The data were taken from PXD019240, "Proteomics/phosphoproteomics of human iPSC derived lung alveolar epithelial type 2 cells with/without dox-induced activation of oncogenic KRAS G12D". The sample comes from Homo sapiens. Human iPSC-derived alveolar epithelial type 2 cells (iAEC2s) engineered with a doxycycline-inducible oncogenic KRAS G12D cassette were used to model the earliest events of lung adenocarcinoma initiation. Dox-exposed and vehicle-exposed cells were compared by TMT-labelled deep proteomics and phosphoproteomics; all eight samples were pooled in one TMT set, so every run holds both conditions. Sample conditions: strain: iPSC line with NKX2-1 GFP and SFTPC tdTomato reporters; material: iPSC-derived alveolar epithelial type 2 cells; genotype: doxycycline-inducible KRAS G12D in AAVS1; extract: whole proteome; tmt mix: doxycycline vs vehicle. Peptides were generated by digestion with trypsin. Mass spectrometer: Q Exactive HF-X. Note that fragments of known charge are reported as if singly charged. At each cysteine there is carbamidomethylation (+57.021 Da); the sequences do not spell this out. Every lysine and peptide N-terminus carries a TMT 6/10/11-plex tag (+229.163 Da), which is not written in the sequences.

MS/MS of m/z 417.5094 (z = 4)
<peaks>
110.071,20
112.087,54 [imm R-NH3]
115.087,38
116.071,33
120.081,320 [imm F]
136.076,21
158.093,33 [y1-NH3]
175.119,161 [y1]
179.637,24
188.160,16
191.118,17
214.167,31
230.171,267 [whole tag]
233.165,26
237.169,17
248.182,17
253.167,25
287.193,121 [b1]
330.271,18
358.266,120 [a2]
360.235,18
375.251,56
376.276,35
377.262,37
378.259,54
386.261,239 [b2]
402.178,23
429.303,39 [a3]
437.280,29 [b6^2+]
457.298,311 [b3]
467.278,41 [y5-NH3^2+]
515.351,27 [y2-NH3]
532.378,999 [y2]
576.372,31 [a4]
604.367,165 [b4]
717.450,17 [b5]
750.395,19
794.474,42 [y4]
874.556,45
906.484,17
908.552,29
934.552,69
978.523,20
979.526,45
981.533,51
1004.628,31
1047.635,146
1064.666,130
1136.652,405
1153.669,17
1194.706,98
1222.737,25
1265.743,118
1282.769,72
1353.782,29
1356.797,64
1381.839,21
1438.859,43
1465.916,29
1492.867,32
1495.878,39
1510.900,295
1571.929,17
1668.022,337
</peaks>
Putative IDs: {"GVAFIRFDKR": "99%"}
Modified residues: only the fixed ones; Molecular formula: C72[13C]8H129N19[15N]2O17; Calculated monoisotopic mass: 1666.0084 Da; Share of listed intensity explained: 52%; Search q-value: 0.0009; Protein: ELAV-like protein 1 (ELAVL1, Q15717); Location: 148-157; Observed mass: 1666.008 Da; Order not shown by the fragments: F7-D8